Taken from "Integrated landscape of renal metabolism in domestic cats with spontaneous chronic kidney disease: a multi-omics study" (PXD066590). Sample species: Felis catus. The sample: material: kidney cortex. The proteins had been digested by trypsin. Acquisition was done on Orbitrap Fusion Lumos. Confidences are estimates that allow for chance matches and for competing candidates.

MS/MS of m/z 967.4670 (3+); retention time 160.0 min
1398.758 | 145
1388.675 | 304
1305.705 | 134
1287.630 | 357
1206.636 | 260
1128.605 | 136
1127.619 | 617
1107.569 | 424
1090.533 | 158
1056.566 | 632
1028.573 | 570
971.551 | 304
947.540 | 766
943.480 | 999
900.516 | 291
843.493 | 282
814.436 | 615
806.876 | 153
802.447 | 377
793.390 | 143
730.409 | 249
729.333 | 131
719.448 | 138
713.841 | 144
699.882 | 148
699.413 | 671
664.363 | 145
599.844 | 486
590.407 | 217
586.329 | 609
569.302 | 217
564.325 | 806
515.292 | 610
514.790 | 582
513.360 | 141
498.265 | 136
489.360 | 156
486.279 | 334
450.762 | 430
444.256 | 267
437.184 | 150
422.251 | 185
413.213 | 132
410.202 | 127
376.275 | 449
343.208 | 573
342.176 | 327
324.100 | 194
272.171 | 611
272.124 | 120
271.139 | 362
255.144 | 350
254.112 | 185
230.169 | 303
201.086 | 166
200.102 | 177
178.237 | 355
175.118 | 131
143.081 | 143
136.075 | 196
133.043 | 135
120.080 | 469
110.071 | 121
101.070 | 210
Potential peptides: {"AAQAAGVC[+57.0215]YITSTFATC[+57.0215]ALEDIAATAPR": 0.99}
PTMs: carbamidomethylation on C8 and carbamidomethylation on C17
Theoretical neutral mass: 2899.3844 Da
Precursor error: -1.8 ppm
Matched intensity: 48%
Cleavages seen: 18 of 27
Protein: FMN hydroxy acid dehydrogenase domain-containing protein (HAO2, A0ABI8A0E3)
Measured neutral mass: 2899.379 Da
Residues the ladder does not order: G6-V7, Y9-A15, C17-A18
Peak labels: {"y9+": 943.480, "y7+": 699.413, "y10+": 1056.566, "y8+": 814.436, "y2+": 272.171, "y5+": 515.292, "y6+": 586.329, "y3+": 343.208, "F immonium": 120.080, "b3+": 271.139, "y12+": 1287.630, "y2-NH3+": 255.144, "b4+": 342.176, "y13+": 1388.675, "y4+": 444.256, "b7+": 569.302, "Q immonium": 101.070, "Y immonium": 136.075, "internal C[+57.0215]Y": 324.100, "b3-NH3+": 254.112, "internal AQ": 200.102, "internal C[+57.0215]YI": 437.184, "b2+": 143.081, "y5-NH3+": 498.265, "C(cam) immonium": 133.043, "b5+": 413.213, "y1+": 175.118, "b8+": 729.333}